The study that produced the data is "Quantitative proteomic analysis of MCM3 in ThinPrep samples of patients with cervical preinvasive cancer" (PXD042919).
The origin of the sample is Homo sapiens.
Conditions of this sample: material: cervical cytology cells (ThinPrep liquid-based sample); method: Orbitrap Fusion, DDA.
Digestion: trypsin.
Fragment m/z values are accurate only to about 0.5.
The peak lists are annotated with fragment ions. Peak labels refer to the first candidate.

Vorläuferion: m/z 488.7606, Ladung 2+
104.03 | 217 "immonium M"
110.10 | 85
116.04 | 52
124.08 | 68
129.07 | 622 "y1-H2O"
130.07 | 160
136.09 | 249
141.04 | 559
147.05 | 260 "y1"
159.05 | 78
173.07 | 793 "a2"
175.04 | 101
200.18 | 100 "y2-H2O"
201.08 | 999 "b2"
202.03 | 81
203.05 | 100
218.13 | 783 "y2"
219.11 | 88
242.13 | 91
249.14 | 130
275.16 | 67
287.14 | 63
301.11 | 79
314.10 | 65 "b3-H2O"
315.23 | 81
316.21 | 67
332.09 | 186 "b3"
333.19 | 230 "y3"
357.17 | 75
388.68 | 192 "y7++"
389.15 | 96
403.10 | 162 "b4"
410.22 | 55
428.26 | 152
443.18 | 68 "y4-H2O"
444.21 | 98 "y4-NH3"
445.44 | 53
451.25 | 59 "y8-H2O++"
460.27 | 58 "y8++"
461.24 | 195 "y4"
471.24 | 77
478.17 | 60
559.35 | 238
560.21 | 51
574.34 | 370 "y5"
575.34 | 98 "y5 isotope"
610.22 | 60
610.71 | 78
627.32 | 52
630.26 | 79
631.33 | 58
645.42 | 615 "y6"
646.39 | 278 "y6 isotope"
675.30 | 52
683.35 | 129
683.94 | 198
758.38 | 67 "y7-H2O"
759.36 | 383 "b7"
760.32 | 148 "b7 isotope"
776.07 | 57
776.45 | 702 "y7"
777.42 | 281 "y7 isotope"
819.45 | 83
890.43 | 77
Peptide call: GE[Methyl]MALKDAK
Certainty: strong
Modifications: methylation on E2
Chemical formula: C41H73N11O14S
Mass error: +0.7 ppm
Explained intensity: 67%
Bond coverage: 8 of 8
Measured neutral mass: 975.507 Da